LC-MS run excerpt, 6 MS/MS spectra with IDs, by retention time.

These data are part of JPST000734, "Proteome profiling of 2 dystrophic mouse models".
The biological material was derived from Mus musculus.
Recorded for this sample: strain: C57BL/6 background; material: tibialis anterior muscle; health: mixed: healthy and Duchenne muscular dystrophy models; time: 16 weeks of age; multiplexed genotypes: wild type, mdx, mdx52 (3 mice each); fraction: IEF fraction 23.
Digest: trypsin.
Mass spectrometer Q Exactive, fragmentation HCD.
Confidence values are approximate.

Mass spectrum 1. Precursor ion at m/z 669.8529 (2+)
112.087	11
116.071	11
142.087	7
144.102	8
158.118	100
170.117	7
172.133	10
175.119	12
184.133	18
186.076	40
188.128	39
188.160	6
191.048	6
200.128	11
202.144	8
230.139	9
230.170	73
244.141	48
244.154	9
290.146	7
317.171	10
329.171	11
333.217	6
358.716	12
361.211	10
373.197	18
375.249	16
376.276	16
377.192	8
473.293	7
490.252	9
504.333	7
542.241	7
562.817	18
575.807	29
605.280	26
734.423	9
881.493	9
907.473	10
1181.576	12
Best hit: [TMT6plex]-MEDETQK[TMT6plex]
Confidence: 0.90
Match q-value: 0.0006
Residues the ladder does not order: E4-T5
Matched peaks:
intact tag 230.17
a1 333.22
b1 361.21
y1 376.28
b2 490.25
y2 504.33
b3 605.28
y4 734.42

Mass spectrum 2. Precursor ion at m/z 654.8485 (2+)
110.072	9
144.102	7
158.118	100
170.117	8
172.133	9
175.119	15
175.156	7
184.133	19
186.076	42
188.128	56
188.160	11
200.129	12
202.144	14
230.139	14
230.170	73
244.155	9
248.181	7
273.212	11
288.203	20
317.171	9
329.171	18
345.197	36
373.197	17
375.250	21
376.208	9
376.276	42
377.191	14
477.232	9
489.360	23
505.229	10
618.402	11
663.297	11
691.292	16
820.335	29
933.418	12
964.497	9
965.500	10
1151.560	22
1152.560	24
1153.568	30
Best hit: [TMT6plex]-DC[Carbamidomethyl]GEELK[TMT6plex]
Confidence: 0.99
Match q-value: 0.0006
Residues the ladder does not order: G3-E4
Matched peaks:
intact tag 230.17
b1 345.20
y1 376.28
a2 477.23
y2 489.36
b2 505.23
y3 618.40
a4 663.30
b4 691.29
b5 820.34
b6 933.42
y6 964.50
y6 M+1 965.50

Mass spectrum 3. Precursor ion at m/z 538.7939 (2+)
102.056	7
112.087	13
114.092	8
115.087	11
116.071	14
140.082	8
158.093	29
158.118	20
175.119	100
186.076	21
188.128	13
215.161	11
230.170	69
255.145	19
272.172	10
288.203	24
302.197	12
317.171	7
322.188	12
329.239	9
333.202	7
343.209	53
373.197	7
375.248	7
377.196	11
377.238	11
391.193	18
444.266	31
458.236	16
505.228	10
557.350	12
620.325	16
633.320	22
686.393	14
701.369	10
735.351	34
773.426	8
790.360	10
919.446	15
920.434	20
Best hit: [TMT6plex]-VDLESER
Confidence: 0.99
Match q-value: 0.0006
Residues the ladder does not order: none
Matched peaks:
immonium E 102.06
immonium R-NH3 112.09
y1-NH3 158.09
y1 175.12
intact tag 230.17
b1 329.24
y3 391.19
b2 444.27
b3 557.35
y5 633.32
b4 686.39
b5 773.43

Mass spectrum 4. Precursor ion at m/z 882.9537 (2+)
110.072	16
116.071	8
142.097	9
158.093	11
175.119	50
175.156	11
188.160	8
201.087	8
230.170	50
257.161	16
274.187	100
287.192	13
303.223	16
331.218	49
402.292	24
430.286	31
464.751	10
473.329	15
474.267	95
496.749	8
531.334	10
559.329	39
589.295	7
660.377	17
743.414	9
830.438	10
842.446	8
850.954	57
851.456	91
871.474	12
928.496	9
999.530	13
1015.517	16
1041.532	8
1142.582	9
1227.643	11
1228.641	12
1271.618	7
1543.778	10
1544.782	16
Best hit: [TMT6plex]-TVETM[Oxidation]QGALDAEVR
Confidence: 0.99
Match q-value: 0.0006
Residues the ladder does not order: M5-Q6, G7-L9, A11-E12
Matched peaks:
y1-NH3 158.09
y1 175.12
int(AE) 201.09
intact tag 230.17
y2-NH3 257.16
y2 274.19
a1 303.22
b1 331.22
a2 402.29
b2 430.29
y4 474.27
a3 531.33
b3 559.33
y5 589.30
b4 660.38
b5-CH4SO 743.41
y8 830.44
prec-CH4SO++ 850.95
prec-CH4SO++ M+1 851.46
b6-CH4SO 871.47
b7-CH4SO 928.50
b8-CH4SO 999.53
y10-CH4SO 1041.53
y11-CH4SO 1142.58
b10-CH4SO 1227.64
b10-CH4SO M+1 1228.64
y12-CH4SO 1271.62

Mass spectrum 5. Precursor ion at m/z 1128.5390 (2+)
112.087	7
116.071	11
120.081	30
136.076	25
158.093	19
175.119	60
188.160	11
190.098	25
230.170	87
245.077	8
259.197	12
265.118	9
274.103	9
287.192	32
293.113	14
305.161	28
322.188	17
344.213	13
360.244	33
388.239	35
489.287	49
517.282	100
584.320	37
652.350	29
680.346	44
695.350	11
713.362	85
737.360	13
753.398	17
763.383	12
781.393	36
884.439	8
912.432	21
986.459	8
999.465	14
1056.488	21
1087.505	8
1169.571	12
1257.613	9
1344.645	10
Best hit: [TMT6plex]-GTEYTMSGLTTGDEYVFR
Confidence: 0.99
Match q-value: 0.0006
Residues the ladder does not order: T11-D13, Y15-V16
Matched peaks:
immonium R-NH3 112.09
immonium F 120.08
immonium Y 136.08
y1-NH3 158.09
y1 175.12
intact tag 230.17
int(DE) 245.08
a1 259.20
int(YT) 265.12
int(TGD) 274.10
b1 287.19
int(EY) 293.11
y2-NH3 305.16
y2 322.19
a2 360.24
b2 388.24
a3 489.29
b3 517.28
y4 584.32
a4 652.35
b4 680.35
y5-H2O 695.35
y5 713.36
a5 753.40
b5-H2O 763.38
b5 781.39
a6 884.44
b6 912.43
y8 986.46
b7 999.47
b8 1056.49
y9 1087.51
b9 1169.57
y11 1257.61
y12 1344.65

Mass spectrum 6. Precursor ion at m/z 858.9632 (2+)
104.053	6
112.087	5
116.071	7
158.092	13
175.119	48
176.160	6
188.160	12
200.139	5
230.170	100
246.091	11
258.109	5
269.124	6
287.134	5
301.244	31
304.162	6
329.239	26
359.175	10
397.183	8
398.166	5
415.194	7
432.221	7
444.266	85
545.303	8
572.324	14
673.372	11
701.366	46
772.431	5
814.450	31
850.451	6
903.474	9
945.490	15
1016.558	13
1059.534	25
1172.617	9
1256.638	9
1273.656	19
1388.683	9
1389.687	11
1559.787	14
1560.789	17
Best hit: [TMT6plex]-VDQEIMNIIQER
Confidence: 0.99
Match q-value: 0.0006
Residues the ladder does not order: none
Matched peaks:
immonium M 104.05
immonium R-NH3 112.09
y1-NH3 158.09
y1 175.12
intact tag 230.17
int(MN) 246.09
int(QE) 258.11
y2-NH3 287.13
a1 301.24
y2 304.16
b1 329.24
int(IMN) 359.18
y3-NH3 415.19
y3 432.22
b2 444.27
y4 545.30
b3 572.32
a4 673.37
b4 701.37
y6 772.43
b5 814.45
prec-NH3++ 850.45
y7 903.47
b6 945.49
y8 1016.56
b7 1059.53
b8 1172.62
y10-NH3 1256.64
y10 1273.66
y11 1388.68
y11 M+1 1389.69